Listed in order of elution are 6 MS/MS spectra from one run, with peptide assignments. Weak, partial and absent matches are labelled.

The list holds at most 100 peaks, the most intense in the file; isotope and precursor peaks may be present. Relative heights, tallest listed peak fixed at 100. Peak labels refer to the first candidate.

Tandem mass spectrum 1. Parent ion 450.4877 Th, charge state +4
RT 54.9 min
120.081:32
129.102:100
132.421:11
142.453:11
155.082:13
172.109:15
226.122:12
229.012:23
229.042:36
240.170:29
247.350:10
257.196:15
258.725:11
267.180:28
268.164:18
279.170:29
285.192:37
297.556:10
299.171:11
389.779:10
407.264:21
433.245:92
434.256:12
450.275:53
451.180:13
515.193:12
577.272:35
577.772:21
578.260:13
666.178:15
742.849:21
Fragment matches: 120.081 (F immonium), 129.102 (b2²⁺), 240.170 (b2-NH3), 257.196 (b2), 279.170 (y2), 407.264 (y3)
Peptide candidates:
1) KKLYC(cam)KYDYEKLF at M+1	moderate, 80%

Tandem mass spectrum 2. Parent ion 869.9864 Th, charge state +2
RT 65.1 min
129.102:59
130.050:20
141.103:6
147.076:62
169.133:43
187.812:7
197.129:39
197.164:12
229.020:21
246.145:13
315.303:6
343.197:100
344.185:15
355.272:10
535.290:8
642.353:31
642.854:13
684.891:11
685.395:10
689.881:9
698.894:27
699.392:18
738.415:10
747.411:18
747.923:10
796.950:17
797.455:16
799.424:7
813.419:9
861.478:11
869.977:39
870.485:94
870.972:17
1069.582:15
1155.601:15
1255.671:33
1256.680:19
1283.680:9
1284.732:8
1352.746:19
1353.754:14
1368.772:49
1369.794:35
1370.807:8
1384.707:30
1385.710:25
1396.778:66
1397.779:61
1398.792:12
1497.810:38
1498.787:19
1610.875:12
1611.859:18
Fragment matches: 130.050 (y1-NH3), 147.076 (y1), 169.133 (int PV-CO), 197.129 (int PV), 246.145 (y2), 343.197 (y3), 355.272 (b3), 535.290 (b9²⁺), 642.353 (b11²⁺), 642.854 (b11²⁺+i), 689.881 (b12-H2O²⁺), 698.894 (b12²⁺), 699.392 (b12²⁺+i), 738.415 (b13-H2O²⁺), 747.411 (b13²⁺), 796.950 (b14²⁺), 797.455 (b14²⁺+i), 799.424 (b7), 861.478 (p-NH3²⁺), 1069.582 (b9), 1255.671 (y11), 1256.680 (y11+i), 1283.680 (b11), 1384.707 (y12), 1385.710 (y12+i), 1396.778 (b12), 1397.779 (b12+i), 1398.792 (b12+2i), 1497.810 (y13), 1610.875 (y14)
Peptide candidates:
1) KLLEGEENRITIPVQ	very high, 99%
Calculated mass: 1737.9625 Da; Error: -2.4 ppm; Bonds covered: 10 of 14

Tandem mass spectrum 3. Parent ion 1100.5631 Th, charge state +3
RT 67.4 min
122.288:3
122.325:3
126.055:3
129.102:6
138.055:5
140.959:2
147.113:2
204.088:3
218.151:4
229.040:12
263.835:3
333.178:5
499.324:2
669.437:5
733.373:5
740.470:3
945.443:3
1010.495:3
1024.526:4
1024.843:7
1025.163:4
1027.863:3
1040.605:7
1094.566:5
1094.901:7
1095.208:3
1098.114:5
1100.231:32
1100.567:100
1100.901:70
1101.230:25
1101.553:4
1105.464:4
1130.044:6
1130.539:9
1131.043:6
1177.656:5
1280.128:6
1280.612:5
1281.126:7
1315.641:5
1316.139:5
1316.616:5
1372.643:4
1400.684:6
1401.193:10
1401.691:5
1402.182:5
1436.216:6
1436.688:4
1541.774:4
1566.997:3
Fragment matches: 129.102 (y1-H2O), 147.113 (y1), 218.151 (y2), 333.178 (y3), 499.324 (b5), 669.437 (b7), 733.373 (y7), 740.470 (b8), 945.443 (y9), 1040.605 (b11), 1094.566 (p-NH3³⁺), 1094.901 (p-NH3³⁺+i), 1100.231 (p³⁺), 1100.567 (p³⁺+i), 1100.901 (p³⁺+2i), 1101.230 (p³⁺+3i), 1105.464 (y10), 1130.044 (y20²⁺), 1130.539 (y20²⁺+i), 1131.043 (y20²⁺+2i), 1280.128 (y23²⁺), 1315.641 (y24²⁺), 1316.139 (y24²⁺+i), 1400.684 (y26²⁺), 1401.193 (y26²⁺+i), 1401.691 (y26²⁺+2i), 1402.182 (y26²⁺+3i), 1436.216 (y27²⁺)
Peptide candidates:
1) KVTVAGLAGKDPVQC(cam)SRDVVIC(cam)PDASLEDAK at M+1	high, 90%
Calculated mass: 3297.6697 Da; Bonds covered: 11 of 30

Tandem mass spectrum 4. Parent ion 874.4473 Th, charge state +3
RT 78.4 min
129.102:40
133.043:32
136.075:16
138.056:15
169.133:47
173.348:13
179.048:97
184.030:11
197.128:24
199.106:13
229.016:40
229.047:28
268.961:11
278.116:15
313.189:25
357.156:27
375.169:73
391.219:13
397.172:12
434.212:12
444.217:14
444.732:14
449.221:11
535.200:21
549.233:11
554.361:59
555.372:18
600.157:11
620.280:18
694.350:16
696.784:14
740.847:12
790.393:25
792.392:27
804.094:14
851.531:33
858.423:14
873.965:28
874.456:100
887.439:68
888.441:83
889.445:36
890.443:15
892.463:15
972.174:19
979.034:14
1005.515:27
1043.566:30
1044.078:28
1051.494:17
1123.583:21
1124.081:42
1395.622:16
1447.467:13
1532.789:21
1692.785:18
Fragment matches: 133.043 (C(cam) immonium), 179.048 (y1), 278.116 (y2), 313.189 (int IQA), 357.156 (y3-H2O), 375.169 (y3), 535.200 (y4), 554.361 (b5), 851.531 (b8), 979.034 (b19²⁺), 1043.566 (b20²⁺), 1123.583 (b21²⁺), 1124.081 (b21²⁺+i)
Peptide candidates:
1) KIQALPTVPVTEEHVGSGLEC(cam)PVC(cam) at M+1	high, 90%
Calculated mass: 2619.3037 Da; Bonds covered: 7 of 23

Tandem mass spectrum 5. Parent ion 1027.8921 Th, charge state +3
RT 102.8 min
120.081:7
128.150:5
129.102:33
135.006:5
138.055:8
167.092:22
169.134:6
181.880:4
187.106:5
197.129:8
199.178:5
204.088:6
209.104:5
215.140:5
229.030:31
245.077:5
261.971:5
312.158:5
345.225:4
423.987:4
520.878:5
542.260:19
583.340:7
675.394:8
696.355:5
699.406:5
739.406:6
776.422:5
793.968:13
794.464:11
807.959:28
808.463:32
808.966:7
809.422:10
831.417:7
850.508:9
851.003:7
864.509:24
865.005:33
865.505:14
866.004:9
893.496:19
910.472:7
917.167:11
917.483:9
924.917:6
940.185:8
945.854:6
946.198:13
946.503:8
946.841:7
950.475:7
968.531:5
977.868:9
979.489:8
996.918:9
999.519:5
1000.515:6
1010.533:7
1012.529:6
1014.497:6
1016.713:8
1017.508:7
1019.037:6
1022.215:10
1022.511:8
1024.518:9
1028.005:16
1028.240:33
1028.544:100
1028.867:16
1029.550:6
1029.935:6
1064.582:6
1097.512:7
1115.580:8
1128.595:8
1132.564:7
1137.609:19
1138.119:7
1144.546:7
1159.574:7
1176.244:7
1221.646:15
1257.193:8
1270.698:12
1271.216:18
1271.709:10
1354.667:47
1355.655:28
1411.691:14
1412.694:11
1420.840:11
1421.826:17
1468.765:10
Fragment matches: 120.081 (F immonium), 169.134 (b3-H2O²⁺), 312.158 (y6-H2O²⁺), 542.260 (y5), 583.340 (b10²⁺), 675.394 (b12²⁺), 739.406 (b6), 807.959 (b14²⁺), 808.463 (b14²⁺+i), 808.966 (b14²⁺+2i), 809.422 (y8), 831.417 (y15²⁺), 864.509 (b15²⁺), 865.005 (b15²⁺+i), 865.505 (b15²⁺+2i), 866.004 (b15²⁺+3i), 910.472 (y9), 1000.515 (y19-H2O²⁺), 1022.215 (p-NH3³⁺), 1115.580 (y21²⁺), 1128.595 (b20-NH3²⁺), 1270.698 (b23²⁺), 1354.667 (y13), 1420.840 (b13)
Peptide candidates:
1) KLLSHC(cam)LLVTLAAH(cam)LPAEFTPAVHASLD	low, 40%

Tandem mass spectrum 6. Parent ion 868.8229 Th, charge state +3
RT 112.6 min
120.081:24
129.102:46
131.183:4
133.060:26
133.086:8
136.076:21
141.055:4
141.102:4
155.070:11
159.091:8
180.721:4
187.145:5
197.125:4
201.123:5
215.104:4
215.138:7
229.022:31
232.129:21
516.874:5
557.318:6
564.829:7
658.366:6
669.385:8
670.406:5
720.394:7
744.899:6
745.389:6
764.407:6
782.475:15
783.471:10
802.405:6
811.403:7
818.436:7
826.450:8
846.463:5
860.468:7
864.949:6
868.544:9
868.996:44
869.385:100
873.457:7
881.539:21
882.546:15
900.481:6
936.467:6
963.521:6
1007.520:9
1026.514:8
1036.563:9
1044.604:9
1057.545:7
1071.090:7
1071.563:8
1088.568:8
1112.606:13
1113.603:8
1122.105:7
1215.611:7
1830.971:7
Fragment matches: 133.060 (y1), 136.076 (Y immonium), 215.104 (y2-NH3), 232.129 (y2), 669.385 (b6), 744.899 (b13²⁺), 782.475 (b7), 881.539 (b8), 882.546 (b8+i), 1044.604 (b9), 1071.090 (b19-NH3²⁺)
Peptide candidates:
1) KADIQLLVYTIDDLIDKLSTIVN at M+1	high, 90%
Calculated mass: 2602.4469 Da; Bonds covered: 7 of 22

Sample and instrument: Organism of origin: Homo sapiens. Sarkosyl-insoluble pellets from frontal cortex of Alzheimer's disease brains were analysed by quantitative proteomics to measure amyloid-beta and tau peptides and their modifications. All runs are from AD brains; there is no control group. Conditions of this sample: material: frontal cortex; clinical group: Alzheimer's disease. enzyme=Lys-N. The measurements used Orbitrap Eclipse as the mass spectrometer and HCD for fragmentation.